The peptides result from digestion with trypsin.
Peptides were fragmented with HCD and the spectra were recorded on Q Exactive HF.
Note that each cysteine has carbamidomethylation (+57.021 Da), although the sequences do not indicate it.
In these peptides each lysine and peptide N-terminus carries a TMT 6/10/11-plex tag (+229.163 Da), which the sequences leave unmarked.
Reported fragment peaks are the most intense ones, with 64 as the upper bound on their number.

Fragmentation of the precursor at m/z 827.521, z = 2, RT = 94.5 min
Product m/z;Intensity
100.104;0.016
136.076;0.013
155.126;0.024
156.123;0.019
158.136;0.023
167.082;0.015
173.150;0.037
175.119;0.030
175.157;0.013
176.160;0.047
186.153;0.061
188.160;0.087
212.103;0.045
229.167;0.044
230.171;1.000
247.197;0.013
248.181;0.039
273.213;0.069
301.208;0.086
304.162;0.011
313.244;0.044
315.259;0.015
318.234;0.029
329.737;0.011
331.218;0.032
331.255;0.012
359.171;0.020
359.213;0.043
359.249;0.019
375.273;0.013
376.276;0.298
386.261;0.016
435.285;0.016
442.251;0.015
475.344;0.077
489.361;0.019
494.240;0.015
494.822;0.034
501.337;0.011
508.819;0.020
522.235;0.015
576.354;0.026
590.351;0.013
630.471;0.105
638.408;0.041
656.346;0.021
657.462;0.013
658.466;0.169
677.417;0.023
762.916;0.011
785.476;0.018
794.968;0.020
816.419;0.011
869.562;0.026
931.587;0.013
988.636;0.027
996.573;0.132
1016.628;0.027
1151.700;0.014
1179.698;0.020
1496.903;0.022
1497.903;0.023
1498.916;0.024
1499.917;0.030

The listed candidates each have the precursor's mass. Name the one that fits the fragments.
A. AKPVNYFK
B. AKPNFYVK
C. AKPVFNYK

Choice B, AKPNFYVK. How many b and y ions match? 5 for A, 14 for B and 6 for C.

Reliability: very high
Labelled peaks: 136.076: imm(Y); 230.171: intact tag; 273.213: a1; 301.208: b1; 359.171: int PNF; 359.249: y1-NH3; 376.276: y1; 435.285: b4²⁺; 475.344: y2; 508.819: b5²⁺; 522.235: int PNFY; 590.351: b6²⁺; 630.471: a2; 638.408: y3; 658.466: b2; 677.417: y7²⁺; 785.476: y4; 869.562: b4; 988.636: a5; 996.573: y6; 1016.628: b5; 1151.700: a6; 1179.698: b6